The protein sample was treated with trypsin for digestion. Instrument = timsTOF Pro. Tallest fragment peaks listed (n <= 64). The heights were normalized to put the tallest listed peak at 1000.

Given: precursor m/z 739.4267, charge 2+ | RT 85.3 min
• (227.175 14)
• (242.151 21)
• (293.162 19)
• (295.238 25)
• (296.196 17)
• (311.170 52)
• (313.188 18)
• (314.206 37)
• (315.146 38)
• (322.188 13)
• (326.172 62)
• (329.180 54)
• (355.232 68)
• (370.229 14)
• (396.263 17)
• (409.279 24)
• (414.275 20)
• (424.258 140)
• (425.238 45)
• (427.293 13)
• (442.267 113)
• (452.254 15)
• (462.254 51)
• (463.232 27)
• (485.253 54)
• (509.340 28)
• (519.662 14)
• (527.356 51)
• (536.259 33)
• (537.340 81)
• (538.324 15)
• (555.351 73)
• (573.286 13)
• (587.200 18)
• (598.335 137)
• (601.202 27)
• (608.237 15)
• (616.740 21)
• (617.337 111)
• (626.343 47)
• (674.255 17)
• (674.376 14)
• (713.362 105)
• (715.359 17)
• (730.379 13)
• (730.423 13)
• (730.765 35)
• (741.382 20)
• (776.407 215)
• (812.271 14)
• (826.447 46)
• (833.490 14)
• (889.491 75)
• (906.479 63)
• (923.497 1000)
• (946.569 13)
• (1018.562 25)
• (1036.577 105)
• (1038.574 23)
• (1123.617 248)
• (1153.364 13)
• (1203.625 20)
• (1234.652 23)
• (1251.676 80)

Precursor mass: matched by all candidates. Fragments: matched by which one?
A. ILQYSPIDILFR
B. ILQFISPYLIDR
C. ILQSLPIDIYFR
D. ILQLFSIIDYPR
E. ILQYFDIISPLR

Option C.

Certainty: 99%
Ion assignments:
y2 322.188
y3 485.253
y4 598.335
y5 713.362
y6 826.447
y7 923.497
y7++ 462.254
y8 1036.577
y9 1123.617
y10 1251.676
y10++ 626.343
b2 227.175
b3 355.232
b4 442.267
b5 555.351
y7-NH3 906.479
y10-NH3 1234.652
y10-H2O++ 617.337
y11-NH3++ 674.376
b4-H2O 424.258
b4-NH3 425.238
b5-H2O 537.340
b5-NH3 538.324
a5 527.356
prec-H2O++ 730.423
internal LQ 242.151
internal LQS-H2O 311.170
internal PID 326.172
internal LQS 329.180